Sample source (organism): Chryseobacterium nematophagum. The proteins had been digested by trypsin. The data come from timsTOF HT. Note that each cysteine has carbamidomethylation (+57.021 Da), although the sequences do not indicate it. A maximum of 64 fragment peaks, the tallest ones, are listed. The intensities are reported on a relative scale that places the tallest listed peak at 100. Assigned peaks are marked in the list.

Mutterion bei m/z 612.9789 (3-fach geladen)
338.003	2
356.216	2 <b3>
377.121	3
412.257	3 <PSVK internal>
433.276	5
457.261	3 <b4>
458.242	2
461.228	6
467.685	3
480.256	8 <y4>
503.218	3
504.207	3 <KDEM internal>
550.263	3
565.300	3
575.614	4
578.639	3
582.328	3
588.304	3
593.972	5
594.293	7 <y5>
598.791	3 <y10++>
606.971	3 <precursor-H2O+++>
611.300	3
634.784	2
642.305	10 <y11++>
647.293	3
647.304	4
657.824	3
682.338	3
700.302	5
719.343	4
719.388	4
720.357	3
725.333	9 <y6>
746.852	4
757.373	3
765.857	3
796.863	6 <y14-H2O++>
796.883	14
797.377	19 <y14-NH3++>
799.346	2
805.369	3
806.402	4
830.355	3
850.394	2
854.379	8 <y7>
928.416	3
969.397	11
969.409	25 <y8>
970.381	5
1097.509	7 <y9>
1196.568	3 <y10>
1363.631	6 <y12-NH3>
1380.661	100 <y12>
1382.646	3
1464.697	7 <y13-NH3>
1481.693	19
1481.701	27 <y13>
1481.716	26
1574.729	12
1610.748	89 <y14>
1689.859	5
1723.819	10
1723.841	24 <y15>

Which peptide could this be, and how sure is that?
LIETPSVKDEMNGTFR
Confidence: very high, 99%
Lower-ranked matches: n/a

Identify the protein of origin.
T9SS C-terminal target domain-containing protein (D1631_17995, A0A3M7TJD8), residues 581 to 596; number of other genes with the same peptide: 1.

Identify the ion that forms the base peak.
The peak at m/z 1380.661 is y12: the last 12 residues (PSVKDEMNGTFR), charge 1+.